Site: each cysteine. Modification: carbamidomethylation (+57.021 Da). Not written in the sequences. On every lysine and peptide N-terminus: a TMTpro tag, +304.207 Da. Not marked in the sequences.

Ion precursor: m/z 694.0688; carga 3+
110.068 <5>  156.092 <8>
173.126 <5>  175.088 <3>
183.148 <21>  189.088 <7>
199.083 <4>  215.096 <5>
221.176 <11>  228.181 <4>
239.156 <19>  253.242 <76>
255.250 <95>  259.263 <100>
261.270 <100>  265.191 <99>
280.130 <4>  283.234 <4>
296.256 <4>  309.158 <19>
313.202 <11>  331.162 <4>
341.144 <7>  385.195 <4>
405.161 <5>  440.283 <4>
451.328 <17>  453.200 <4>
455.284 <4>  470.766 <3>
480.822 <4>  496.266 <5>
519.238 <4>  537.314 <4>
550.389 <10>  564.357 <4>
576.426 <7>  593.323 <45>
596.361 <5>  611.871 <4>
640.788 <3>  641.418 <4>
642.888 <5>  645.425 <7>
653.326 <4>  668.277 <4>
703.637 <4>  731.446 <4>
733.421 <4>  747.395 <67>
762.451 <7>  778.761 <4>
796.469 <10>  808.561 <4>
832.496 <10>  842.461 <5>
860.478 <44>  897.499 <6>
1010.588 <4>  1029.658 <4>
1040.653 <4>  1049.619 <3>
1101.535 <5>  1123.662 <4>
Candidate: SSNPGLPLLTDMVK, near certain
Calculated monoisotopic mass: 2079.1895 Da; Precursor error: -2.4 ppm; Matched intensity: 22%; Precursor neutral mass: 2079.185 Da; Cleavage: one end was not made by the enzyme; Order taken from the database: S1-N3, P4-G5, D11-M12
Peaks accounted for:
b5	747.395
b3	593.323
b6	860.478
y1	451.328
y4	796.469
y2	550.389
y5	897.499
b6-18	842.461
y7	1123.662
y6	1010.588

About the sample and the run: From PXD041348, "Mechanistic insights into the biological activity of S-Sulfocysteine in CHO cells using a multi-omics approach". This sample is of Cricetulus griseus origin. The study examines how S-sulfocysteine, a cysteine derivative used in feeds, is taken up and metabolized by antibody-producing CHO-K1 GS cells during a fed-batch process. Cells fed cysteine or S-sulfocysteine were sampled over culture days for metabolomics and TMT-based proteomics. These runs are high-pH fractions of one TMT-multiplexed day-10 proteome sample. Sample conditions: run type: fraction series; strain: CHO-K1 GS; material: cells; extract: tryptic peptides, high pH reversed-phase fraction; fraction: fraction 4. Protein cleavage by trypsin. Recorded on timsTOF Pro.